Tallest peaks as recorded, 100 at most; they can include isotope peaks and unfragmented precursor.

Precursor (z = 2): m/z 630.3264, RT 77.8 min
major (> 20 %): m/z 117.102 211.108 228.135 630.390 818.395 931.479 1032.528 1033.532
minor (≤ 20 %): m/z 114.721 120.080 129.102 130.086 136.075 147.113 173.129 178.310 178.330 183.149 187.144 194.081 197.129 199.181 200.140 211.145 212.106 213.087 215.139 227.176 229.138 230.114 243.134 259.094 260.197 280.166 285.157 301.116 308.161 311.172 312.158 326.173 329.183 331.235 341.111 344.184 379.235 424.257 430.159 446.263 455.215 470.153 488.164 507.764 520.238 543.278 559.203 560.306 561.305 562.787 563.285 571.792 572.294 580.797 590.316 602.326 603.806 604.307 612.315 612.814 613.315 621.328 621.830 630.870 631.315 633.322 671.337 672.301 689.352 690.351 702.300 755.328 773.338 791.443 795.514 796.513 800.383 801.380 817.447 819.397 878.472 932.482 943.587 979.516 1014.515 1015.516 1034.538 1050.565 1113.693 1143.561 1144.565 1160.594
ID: VQTLEENDALK
Assignment confidence: secure, 99%
Formula: C53H90N14O21
Theoretical neutral mass: 1258.6405 Da
Error: -1.8 ppm
Neutral mass: 1258.638 Da
Cleavage: one end was not made by the enzyme
Residues the ladder does not order: none
Fragment assignments: y1-H2O 129.10 | y1-NH3 130.09 | y1 147.11 | internal-TL-CO 187.14 | internal-TL-H2O 197.13 | a2 200.14 | b2-NH3 211.11 | internal-QT-H2O 212.11 | internal-TL 215.14 | b2 228.14 | b2 isotope 229.14 | internal-QT 230.11 | internal-LE 243.13 | internal-EE 259.09 | y2 260.20 | internal-NDA 301.12 | b3-H2O 311.17 | b3-NH3 312.16 | internal-TLE-H2O 326.17 | b3 329.18 | y3 331.24 | internal-TLE 344.18 | b4-H2O 424.26 | internal-ENDA 430.16 | y4 446.26 | internal-EEND 488.16 | y9-H2O++ 507.76 | y5-NH3 543.28 | y5 560.31 | y5 isotope 561.31 | y10-H2O++ 571.79 | y10-H2O++ isotope 572.29 | y10++ 580.80 | prec-H2O++ 621.33 | prec-H2O++ isotope 621.83 | y6-H2O 671.34 | y6 689.35 | y6 isotope 690.35 | y7-H2O 800.38 | y7-H2O isotope 801.38 | y7 818.40 | y7 isotope 819.40 | y8 931.48 | y8 isotope 932.48 | y9-H2O 1014.52 | y9-H2O isotope 1015.52 | y9 1032.53 | y9 isotope 1033.53 | y9 2nd isotope 1034.54 | y10-NH3 1143.56 | y10-NH3 isotope 1144.57 | y10 1160.59

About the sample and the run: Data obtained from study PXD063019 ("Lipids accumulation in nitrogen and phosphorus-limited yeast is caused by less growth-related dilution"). The study covers Yarrowia lipolytica and Rhodotorula toruloides. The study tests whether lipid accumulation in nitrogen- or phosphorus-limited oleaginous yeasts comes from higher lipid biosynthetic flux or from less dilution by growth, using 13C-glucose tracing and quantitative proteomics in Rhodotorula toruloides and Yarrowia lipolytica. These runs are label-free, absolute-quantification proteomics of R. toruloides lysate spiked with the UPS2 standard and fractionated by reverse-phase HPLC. Sample conditions: strain: IFO0880; material: cells; method: label-free data-dependent acquisition, Orbitrap Fusion Lumos. The peptides come from proteins digested with trypsin. Fragment ions were generated by HCD.